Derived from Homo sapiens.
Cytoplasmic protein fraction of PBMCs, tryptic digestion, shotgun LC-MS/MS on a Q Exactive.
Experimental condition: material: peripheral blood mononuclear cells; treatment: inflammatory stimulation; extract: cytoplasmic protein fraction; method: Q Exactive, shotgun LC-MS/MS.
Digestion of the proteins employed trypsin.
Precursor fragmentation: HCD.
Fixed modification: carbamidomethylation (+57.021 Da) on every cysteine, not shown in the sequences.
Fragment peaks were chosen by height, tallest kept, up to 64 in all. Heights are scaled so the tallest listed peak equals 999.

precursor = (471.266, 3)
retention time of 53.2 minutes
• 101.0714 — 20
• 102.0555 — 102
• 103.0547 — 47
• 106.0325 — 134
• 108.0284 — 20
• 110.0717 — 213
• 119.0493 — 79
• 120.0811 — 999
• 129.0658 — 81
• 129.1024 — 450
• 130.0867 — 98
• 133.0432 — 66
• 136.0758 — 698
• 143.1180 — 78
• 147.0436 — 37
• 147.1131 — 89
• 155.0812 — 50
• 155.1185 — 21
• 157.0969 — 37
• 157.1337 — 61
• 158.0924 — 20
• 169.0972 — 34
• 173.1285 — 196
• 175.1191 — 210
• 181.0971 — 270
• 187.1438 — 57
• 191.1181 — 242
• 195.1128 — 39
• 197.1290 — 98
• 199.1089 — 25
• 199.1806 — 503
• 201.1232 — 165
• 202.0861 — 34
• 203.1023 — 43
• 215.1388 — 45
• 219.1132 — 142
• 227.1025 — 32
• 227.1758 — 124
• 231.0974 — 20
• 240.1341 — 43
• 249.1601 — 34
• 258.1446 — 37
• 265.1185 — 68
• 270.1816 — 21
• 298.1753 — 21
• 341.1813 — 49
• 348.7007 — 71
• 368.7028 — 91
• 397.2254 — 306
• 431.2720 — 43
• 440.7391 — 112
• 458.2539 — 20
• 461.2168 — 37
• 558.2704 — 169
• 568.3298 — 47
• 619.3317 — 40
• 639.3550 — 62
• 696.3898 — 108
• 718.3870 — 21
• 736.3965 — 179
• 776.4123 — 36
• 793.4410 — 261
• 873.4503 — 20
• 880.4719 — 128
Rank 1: FALSLSPGAHQKR 99%
Formula: C63H102N20O17
Intensity explained: 39%
Residues the ladder does not order: F1-A2, L3-L5, G8-A9, Q11-K12
Ion assignments: immonium Q = 101.07, immonium H = 110.07, immonium F = 120.08, y1-NH3 = 158.09, y1 = 175.12, a2 = 191.12, b2 = 219.11, int LSP = 298.18, y6++ = 348.70, y7++ = 397.23, y3 = 431.27, y8++ = 440.74, y4 = 568.33, b12++ = 619.33, y6 = 696.39, y7-NH3 = 776.41, y7 = 793.44, y8 = 880.47